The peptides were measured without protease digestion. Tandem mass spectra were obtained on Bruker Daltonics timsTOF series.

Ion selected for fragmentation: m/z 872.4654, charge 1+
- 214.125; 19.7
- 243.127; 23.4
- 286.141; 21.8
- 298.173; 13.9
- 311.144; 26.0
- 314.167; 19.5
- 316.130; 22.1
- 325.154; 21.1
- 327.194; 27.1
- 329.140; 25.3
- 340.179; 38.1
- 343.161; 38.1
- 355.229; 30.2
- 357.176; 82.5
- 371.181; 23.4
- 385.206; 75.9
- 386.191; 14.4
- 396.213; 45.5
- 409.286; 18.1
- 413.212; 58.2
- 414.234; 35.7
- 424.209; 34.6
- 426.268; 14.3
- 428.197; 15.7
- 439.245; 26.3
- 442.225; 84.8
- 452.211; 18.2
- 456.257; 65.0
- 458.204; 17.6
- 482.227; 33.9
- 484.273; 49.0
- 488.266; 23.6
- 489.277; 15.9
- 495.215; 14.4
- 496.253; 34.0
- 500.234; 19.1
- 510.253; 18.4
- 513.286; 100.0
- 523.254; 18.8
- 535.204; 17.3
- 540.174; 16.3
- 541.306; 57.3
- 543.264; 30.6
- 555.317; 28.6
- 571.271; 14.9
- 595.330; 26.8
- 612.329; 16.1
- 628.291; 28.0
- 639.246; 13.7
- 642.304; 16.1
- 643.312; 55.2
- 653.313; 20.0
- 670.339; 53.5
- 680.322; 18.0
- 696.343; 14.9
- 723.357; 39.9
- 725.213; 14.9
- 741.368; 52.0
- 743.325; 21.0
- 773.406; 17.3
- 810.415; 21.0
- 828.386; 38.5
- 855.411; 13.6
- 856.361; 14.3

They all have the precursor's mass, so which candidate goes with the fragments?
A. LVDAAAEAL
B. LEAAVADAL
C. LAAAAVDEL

Choice B, LEAAVADAL.

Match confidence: probable
Identified fragments: 488.266 = y5 | 243.127 = b2 | 314.167 = b3 | 385.206 = b4 | 484.273 = b5 | 555.317 = b6 | 670.339 = b7 | 741.368 = b8 | 371.181 = y4-H2O | 541.306 = y6-H2O | 612.329 = y7-H2O | 723.357 = b8-H2O | 286.141 = int. VAD | 357.176 = int. AVAD | 489.277 = y5 13C